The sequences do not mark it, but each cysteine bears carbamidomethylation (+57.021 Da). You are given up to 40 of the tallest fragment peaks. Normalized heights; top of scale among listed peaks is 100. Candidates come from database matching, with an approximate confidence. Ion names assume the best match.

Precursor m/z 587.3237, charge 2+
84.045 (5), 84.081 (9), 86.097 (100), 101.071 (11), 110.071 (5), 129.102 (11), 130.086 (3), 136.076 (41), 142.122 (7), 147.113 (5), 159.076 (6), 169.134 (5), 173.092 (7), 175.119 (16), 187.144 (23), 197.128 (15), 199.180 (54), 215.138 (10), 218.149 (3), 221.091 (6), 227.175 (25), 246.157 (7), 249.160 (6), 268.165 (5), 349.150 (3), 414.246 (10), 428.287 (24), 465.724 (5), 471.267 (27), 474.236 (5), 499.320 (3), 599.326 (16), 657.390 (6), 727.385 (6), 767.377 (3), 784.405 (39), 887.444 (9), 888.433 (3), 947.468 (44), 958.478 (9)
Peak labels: y1 = 175.119, y2 = 246.157, y4 = 414.246, y5 = 471.267, y6 = 599.326, y7 = 727.385, y8 = 784.405, y9 = 947.468, y9++ = 474.236, b2 = 227.175, y8-NH3 = 767.377, y9-NH3++ = 465.724, a2 = 199.180, internal-YG = 221.091, internal-YGQ = 349.150, Imm-Q-NH3 = 84.045, Imm-L/I = 86.097, Imm-Q = 101.071, Imm-Y = 136.076
Sequence: LLYGQQGPAAR
Reliability: almost certain, 99%
Runners-up: none
Precursor mass error: +2.2 ppm | Share of listed intensity explained: 71% | Bond coverage: 8 of 10 | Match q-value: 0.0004 | Protein: Soluble lytic murein transglycosylase SdpA (sdpA, A0A0H3C7P1) | Position in protein: 213-223 | Protein's organism: Caulobacter vibrioides | Measured neutral mass: 1172.633 Da

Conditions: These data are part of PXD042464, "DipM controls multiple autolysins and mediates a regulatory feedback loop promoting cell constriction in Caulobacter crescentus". Organism(s): Caulobacter vibrioides. The study maps protein interaction partners of the cell-division regulator DipM and its autolysin targets in Caulobacter crescentus by crosslinking co-immunoprecipitation and mass spectrometry. These runs belong to the SdpA-FLAG bait experiment, in which the FLAG-tagged lytic transglycosylase SdpA is compared with an untagged SdpA control strain. Conditions of this sample: strain: NA1000 derivative; material: cells; extract: anti-FLAG co-immunoprecipitation after formaldehyde crosslinking. Protease for the digest: trypsin. Fragment spectra were generated by HCD and measured on Q Exactive Plus.